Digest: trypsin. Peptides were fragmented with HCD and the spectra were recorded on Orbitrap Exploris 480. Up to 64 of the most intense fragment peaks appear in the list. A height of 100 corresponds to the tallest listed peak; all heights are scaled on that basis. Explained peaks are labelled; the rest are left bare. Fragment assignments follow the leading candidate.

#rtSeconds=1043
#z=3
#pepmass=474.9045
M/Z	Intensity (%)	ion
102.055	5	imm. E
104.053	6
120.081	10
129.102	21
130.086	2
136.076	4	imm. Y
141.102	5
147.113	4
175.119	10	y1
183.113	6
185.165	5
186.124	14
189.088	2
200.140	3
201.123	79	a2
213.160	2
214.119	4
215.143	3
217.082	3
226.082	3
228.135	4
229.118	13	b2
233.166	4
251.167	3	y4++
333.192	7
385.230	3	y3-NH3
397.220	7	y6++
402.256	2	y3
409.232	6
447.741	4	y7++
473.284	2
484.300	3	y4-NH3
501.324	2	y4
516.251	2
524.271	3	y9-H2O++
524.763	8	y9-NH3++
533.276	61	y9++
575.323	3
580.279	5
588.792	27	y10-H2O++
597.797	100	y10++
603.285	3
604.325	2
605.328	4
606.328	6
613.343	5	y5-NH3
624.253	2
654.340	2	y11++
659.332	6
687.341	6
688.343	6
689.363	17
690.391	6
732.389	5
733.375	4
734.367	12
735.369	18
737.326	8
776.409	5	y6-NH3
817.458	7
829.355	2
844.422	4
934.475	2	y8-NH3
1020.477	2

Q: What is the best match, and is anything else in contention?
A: DLENGTYEVARR - confident

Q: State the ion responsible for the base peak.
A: m/z 597.797 is identified as y10++, representing the last 10 residues (ENGTYEVARR), charge 2+.

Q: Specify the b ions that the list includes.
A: b2.

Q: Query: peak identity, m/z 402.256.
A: Ion: y3. m/z: 402.256. Corresponds to the last 3 residues (ARR), charge 1+.